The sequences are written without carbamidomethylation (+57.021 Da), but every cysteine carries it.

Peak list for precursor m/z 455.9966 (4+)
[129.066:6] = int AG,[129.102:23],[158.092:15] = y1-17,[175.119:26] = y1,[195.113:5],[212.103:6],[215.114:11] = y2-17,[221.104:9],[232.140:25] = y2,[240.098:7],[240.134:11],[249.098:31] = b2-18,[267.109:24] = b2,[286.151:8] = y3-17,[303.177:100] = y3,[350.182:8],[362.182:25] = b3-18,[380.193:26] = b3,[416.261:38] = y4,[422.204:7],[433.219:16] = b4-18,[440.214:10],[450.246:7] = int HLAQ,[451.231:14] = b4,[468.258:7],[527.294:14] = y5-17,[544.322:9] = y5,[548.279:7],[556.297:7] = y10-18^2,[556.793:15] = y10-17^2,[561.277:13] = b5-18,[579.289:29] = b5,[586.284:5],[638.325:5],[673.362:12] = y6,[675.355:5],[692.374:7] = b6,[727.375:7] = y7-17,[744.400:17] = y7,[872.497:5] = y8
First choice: EHLAQLQEKAEQIAGR (confident)
Mods: none | Formula: C77H129N25O26 | Calculated monoisotopic mass: 1819.9541 Da | Precursor error: +1.8 ppm | Neutral mass: 1819.957 Da | Stretches of unproven order: E1-H2, Q7-E8

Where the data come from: Sample origin: Homo sapiens. The proteins were cleaved with trypsin. Fragmentation method: HCD.